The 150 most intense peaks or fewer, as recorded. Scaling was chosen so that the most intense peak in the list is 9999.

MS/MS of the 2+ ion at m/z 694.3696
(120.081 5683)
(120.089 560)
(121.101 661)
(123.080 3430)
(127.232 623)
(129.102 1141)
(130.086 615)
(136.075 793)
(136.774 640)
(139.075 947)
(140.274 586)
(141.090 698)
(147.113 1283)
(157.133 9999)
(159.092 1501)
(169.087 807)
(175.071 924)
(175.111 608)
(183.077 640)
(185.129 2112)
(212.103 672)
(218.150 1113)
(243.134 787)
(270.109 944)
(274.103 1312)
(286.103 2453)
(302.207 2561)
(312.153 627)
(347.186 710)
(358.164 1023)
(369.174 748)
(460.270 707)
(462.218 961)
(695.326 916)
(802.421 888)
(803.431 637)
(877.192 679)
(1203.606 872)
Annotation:
* 147.113 = y1 +K
* 218.150 = y2 +A
* 347.186 = y3 +E
* 460.270 = y4 +L
* 1203.606 = y11
* 185.129 = b2 +AI
* 129.102 = y1-18
* 130.086 = y1-17
* 369.174 = b4-18
* 157.133 = a2
* 274.103 = int. SDA
Proposed sequence: AISDALEDILEAK
How sure: very likely, 90%
Modified residues: none
Molecular formula: C60H102N14O23
Monoisotopic mass: 1386.7242 Da
Share of listed intensity explained: 39%
Bond coverage: 5 of 12
Protein: Uncharacterized protein (PTTT1_LOCUS5842, A0A8J9S0F3)
Residues whose order the peaks leave open: A1-I2, S3-I9

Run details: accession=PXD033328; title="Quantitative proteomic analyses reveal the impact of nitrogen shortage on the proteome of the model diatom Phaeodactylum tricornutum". The sample analysed here came from Phaeodactylum tricornutum. Experimental condition: strain: Pt1 CCMP2561; material: cells; time: 7 days. Proteins were subjected to digestion with trypsin. Spectra from Q Exactive HF, fragmentation method HCD.